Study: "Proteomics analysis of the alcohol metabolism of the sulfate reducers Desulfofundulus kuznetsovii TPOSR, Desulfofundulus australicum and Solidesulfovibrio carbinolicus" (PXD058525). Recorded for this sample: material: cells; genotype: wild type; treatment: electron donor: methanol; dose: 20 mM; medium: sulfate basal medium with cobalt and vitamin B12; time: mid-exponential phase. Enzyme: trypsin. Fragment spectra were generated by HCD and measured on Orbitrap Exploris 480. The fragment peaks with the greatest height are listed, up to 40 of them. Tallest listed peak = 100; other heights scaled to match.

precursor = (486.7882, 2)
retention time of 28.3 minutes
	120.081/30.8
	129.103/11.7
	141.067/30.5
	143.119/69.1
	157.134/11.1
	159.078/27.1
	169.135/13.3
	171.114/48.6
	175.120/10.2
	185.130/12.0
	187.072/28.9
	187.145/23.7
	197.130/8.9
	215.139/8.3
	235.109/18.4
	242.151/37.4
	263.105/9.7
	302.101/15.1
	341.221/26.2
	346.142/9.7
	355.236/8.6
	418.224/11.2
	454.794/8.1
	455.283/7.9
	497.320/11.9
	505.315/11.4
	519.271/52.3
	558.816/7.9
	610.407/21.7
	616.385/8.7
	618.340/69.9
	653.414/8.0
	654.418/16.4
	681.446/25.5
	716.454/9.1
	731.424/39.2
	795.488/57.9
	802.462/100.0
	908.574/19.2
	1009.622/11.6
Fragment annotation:
ion	m/z
y1 +R	175.120
y3 +GW	418.224
y4 +T	519.271
y5 +V	618.340
y6 +L	731.424
y7 +A	802.462
b2 +AV	171.114
b3 +A	242.151
b4 +L	355.236
a2	143.119
int TG-H2O	141.067
int AL-CO	157.134
int TG	159.078
int AL	185.130
Candidate peptides:
1. AVALVTGWR (confidence 99%)
Error: +6.8 ppm; Source protein: Bifunctional enzyme IspD/IspF (ispDF, A0A4P6HM09); Residues: 390-398; Precursor neutral mass: 971.562 Da; Residues the ladder does not order: A1-V2, G7-W8